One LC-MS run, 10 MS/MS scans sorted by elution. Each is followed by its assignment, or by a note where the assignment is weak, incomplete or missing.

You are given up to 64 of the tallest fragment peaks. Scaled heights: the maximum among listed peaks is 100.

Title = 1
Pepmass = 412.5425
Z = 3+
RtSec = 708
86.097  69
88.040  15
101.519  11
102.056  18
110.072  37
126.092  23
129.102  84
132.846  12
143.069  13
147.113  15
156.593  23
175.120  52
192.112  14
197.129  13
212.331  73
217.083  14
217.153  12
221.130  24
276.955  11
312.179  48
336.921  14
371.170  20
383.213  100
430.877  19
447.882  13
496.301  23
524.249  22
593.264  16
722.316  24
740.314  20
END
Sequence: DTHK[Acetyl]SEIAHR
Reliability: 0.85
Also possible: [Acetyl]-DTHKSEIAHR [0.15]
Positional isomers that this scan does not fully resolve.
PTMs: acetylation on K4; Molecular formula: C51H82N18O18; Precursor error: +0.2 ppm; Intensity explained: 61%; Species: Bos taurus
Annotated peaks for the first candidate:
* 383.213 = y3
* 86.097 = Imm-L/I
* 175.120 = y1
* 312.179 = y2
* 110.072 = Imm-H
* 722.316 = b6-H2O
* 156.593 = y2++
* 126.092 = Imm-K(ac)-NH3
* 496.301 = y4
* 524.249 = b4
* 740.314 = b6
* 102.056 = Imm-E
* 593.264 = b5-H2O
* 88.040 = a1
* 217.083 = b2
* 192.112 = y3++

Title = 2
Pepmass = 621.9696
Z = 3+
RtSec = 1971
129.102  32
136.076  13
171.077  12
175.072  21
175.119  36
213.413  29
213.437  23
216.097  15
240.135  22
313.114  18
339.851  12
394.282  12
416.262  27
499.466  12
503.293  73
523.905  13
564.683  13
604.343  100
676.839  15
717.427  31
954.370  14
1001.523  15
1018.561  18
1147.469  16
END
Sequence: DSQEEEKTEALTSAK[Acetyl]R
Reliability: 0.90
PTMs: acetylation on K15; Molecular formula: C75H126N22O33; Precursor error: +0.6 ppm; Intensity explained: 62%
Annotated peaks:
* 604.343 = y5
* 503.293 = y4
* 175.119 = y1
* 717.427 = y6
* 416.262 = y3
* 175.072 = a2
* 1018.561 = y9
* 313.114 = b3-H2O
* 1147.469 = b10
* 216.097 = SQ internal
* 1001.523 = y9-NH3

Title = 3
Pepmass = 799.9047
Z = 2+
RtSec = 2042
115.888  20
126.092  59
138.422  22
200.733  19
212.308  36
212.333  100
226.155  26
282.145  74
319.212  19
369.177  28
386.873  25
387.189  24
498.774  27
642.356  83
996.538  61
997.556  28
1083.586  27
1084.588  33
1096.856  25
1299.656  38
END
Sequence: [Acetyl]-SK[Acetyl]SESPKEPEQLR
Reliability: 0.90
PTMs: acetylation on the N-terminus and acetylation on K2; Molecular formula: C67H111N19O26; Precursor error: +0.1 ppm; Intensity explained: 62%
Annotated peaks:
* 642.356 = y5
* 282.145 = b2-H2O
* 996.538 = y8
* 126.092 = Imm-K(ac)-NH3
* 1299.656 = y11
* 1084.588 = y9 13C
* 369.177 = b3-H2O
* 1083.586 = y9
* 498.774 = y8++
* 226.155 = PK internal
* 387.189 = b3

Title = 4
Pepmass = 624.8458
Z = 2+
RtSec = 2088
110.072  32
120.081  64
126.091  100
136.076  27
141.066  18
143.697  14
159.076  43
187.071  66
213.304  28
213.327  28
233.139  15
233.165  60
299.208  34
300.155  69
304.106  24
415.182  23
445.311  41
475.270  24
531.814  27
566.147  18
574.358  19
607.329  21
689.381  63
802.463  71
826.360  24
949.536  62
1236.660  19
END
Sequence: GEIFLDEKK[Acetyl]K
Reliability: 0.75
Also possible: GEIFLDEKKK[Acetyl] [0.15]; GEIFLDEK[Acetyl]KK [0.10]
Positional isomers that this scan does not fully resolve.
Species: Homo sapiens
Annotated peaks for the first candidate:
* 126.091 = Imm-K(ac)-NH3
* 802.463 = y6
* 300.155 = b3
* 187.071 = b2
* 120.081 = Imm-F
* 689.381 = y5
* 949.536 = y7
* 159.076 = a2
* 445.311 = y3
* 299.208 = y2-H2O
* 531.814 = y8++
* 475.270 = y7++
* 574.358 = y4

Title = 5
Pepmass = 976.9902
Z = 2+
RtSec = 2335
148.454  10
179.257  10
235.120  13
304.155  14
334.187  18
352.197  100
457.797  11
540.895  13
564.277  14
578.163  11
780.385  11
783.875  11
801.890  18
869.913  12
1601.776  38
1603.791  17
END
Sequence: TLHPDLGTDKDK[Acetyl]EQWK
Reliability: 0.30
Also possible: TLHPDLGTDK[Acetyl]DKEQWK [0.25]
Positional isomers that this scan does not fully resolve.
Annotated peaks for the first candidate:
* 352.197 = b3
* 1601.776 = y13
* 334.187 = b3-H2O
* 801.890 = b14-H2O++
* 1603.791 = b14-NH3
* 564.277 = b5
* 235.120 = HP internal
* 869.913 = y14++

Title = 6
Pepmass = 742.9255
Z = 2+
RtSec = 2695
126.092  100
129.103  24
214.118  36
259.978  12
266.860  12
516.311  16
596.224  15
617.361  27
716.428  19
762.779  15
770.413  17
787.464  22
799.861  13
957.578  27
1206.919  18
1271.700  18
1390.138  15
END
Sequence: VGGVATAAAAVTAAGAVK
Reliability: 0.90
PTMs: none; Molecular formula: C64H113N19O21; Precursor error: +0.4 ppm; Intensity explained: 36%; Species: Homo sapiens
Annotated peaks:
* 214.118 = b3
* 617.361 = y7
* 129.103 = a2
* 787.464 = y9
* 716.428 = y8
* 516.311 = y6

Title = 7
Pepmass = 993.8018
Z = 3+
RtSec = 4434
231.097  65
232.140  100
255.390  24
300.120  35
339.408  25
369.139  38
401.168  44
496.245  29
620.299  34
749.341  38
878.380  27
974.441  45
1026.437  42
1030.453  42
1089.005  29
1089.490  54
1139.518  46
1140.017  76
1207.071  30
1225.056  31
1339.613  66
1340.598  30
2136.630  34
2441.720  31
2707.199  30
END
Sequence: TESTLK[Acetyl]TTQFSC[Carbamidomethyl]TLGEKFEETTADGR
Reliability: 0.90
PTMs: acetylation on K6 and carbamidomethylation on C12; Molecular formula: C125H199N33O49S; Precursor error: +0.7 ppm; Intensity explained: 55%; Species: Homo sapiens
Annotated peaks:
* 232.140 = y2
* 1140.017 = y20++ 13C
* 1339.613 = y12
* 231.097 = b2
* 1139.518 = y20++
* 974.441 = y17++
* 401.168 = b4-H2O
* 749.341 = y7
* 300.120 = b3-H2O
* 620.299 = y6
* 878.380 = y8

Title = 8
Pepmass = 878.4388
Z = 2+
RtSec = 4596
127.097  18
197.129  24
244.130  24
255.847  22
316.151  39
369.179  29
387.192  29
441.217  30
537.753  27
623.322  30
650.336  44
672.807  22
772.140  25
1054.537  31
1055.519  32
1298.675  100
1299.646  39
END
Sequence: TDVAAPFGGFK[Acetyl]QSGFGK
Reliability: 0.90
PTMs: acetylation on K11; Molecular formula: C81H118N20O24; Precursor error: +0.1 ppm; Intensity explained: 46%; Species: Homo sapiens
Annotated peaks:
* 1298.675 = y12
* 316.151 = b3
* 1054.537 = y10
* 623.322 = y6
* 369.179 = b4-H2O
* 387.192 = b4

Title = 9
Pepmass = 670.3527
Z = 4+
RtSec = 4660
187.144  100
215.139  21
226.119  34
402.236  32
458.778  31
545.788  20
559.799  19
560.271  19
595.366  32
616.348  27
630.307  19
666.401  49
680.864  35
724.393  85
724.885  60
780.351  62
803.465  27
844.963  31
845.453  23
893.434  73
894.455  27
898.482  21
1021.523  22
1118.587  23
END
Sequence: AVEHLDDLPGALSELSDLHAHK[Acetyl]LR
Reliability: 0.90
PTMs: acetylation on K22; Molecular formula: C117H188N34O38; Precursor error: -0.3 ppm; Intensity explained: 63%; Species: Bos taurus
Annotated peaks:
* 724.393 = y12++
* 893.434 = b8
* 780.351 = b7
* 666.401 = y5
* 680.864 = y11++
* 226.119 = PGA internal
* 402.236 = y6++
* 595.366 = y4
* 844.963 = y15++
* 458.778 = y7++
* 803.465 = y6
* 616.348 = y10++
* 1118.587 = y9
* 559.799 = y9++

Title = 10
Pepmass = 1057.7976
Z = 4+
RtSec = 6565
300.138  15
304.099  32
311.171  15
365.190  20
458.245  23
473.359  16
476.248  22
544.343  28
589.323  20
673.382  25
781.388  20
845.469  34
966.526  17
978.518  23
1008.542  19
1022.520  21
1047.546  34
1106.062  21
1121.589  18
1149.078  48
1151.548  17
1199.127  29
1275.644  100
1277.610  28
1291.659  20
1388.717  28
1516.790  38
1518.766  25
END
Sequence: FGTK[Acetyl]LGSDIKLEDSLWVSLTDQHVQLPMAMTAENLAVK
Reliability: 0.80
Annotated peaks:
* 1275.644 = y12
* 1149.078 = y21++
* 1516.790 = y14
* 1047.546 = y10
* 845.469 = y8
* 544.343 = y5
* 1388.717 = y13
* 673.382 = y6
* 458.245 = b4-H2O
* 476.248 = b4
* 1291.659 = y23++
* 589.323 = b5
* 365.190 = QHV internal
* 966.526 = b17++
* 300.138 = PMA internal

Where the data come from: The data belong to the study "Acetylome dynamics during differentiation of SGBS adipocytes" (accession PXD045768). Sample from Homo sapiens. Recorded for this sample: strain: SGBS; material: differentiating adipocytes (cells); treatment: adipogenic differentiation; extract: acetyl-lysine immunoaffinity enriched peptides. Peptides were generated by digestion with trypsin. Instrument | Q Exactive HF.